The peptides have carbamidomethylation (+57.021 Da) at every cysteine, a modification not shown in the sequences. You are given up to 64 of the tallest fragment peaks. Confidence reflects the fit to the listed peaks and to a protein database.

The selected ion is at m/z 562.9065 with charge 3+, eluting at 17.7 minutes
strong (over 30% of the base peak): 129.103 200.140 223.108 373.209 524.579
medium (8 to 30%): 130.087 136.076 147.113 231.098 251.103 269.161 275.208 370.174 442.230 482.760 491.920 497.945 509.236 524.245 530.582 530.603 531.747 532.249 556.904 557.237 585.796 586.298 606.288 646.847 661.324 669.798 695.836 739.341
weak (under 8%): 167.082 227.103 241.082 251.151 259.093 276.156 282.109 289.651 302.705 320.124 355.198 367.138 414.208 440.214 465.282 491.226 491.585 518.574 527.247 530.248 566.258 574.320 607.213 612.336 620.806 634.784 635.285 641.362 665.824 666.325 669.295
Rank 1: EEAKS(+79.97)PPEAKS(+79.97)PEK
Confidence: confident, 99%
Chemical formula: C65H109N17O31P2
Calculated monoisotopic mass: 1685.6951 Da
Precursor error: +1.5 ppm
Precursor neutral mass: 1685.698 Da
Labelled peaks:
ion	m/z
y1-H2O	129.103
y1-NH3	130.087
y1	147.113
a2	231.098
b2-H2O	241.082
b2	259.093
y2	276.156
y3-H2O	355.198
internal AKS(+79.97)	367.138
y6++	370.174
y3	373.209
b4-H2O	440.214
y4-H3PO4	442.230
y9-H3PO4++	482.760
b5-H3PO4	527.247
p-H3PO4+++	530.248
p-H3PO4+++ iso1	530.582
y9++	531.747
y9++ iso1	532.249
p-H2O+++	556.904
y10-H3PO4++	566.258
b5-H2O	607.213
y6-H3PO4	641.362
y12-H3PO4++	665.824
y12-H3PO4++ iso1	666.325
y6	739.341

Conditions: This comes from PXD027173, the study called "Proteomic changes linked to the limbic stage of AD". The sample is from Homo sapiens. The digesting enzyme was trypsin. Tandem mass spectra were obtained on Q Exactive HF by means of HCD fragmentation.